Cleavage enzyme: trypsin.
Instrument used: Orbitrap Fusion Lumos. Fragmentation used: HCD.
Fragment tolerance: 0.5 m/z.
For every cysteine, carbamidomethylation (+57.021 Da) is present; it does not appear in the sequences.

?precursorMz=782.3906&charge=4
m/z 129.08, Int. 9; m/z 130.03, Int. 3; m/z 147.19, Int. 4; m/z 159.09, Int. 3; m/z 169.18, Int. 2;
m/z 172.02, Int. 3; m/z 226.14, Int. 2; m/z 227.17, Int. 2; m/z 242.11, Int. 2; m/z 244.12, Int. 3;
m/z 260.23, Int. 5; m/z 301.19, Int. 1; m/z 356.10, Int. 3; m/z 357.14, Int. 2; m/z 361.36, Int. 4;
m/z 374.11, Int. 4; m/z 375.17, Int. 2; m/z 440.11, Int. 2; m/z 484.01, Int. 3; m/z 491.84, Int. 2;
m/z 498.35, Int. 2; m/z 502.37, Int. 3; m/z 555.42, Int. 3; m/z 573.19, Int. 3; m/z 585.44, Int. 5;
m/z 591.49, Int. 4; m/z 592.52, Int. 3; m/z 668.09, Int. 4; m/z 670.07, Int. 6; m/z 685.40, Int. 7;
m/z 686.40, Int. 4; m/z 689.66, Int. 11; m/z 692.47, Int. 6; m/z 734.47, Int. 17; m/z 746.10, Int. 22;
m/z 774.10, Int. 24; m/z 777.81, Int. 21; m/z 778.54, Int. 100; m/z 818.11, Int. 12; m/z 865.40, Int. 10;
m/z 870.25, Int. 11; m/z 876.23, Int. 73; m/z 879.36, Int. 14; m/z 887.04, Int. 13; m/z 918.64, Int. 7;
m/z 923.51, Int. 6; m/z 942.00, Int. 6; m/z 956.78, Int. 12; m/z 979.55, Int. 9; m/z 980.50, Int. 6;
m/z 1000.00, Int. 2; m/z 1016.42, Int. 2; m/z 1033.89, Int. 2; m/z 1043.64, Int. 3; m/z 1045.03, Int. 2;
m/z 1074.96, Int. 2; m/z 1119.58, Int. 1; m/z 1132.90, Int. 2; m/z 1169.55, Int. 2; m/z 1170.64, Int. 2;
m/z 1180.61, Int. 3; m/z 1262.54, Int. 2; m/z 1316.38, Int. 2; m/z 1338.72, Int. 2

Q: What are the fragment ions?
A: y(1) +K at 147.19, y(2) +L at 260.23, y(3) +T at 361.36, y(8) at 865.40, y(15)++ at 818.11, y(16)+++ +H at 591.49, y(17)++ +W at 979.55, y(18)++ +Q at 1043.64, y(19)+++ +N at 734.47, y(23)+++ at 876.23, y(24)+++ +K at 918.64, b(2) +GN at 172.02, b(4) +SD at 374.11, b(5) +K at 502.37, b(11) at 1169.55, y(1)-H2O at 129.08, y(23)-NH3+++ or y(23)-H2O+++ at 870.25, b(26)+++ or y(25)+++ at 956.78, prec-H2O++++ at 777.81, Imm-W at 159.09, b(11) isotope at 1170.64

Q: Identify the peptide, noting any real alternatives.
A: GNSDKPVNDNQWHNVVVSRDPGNVHTLK
Assignment confidence: 0.99
Alternatives: -

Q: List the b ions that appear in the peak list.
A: b2, b4, b5 and b11.

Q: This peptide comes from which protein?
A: Neurexin-2 (Nrxn2, E9Q7X7), residues 990 to 1017 (other genes whose proteins hold it: 1).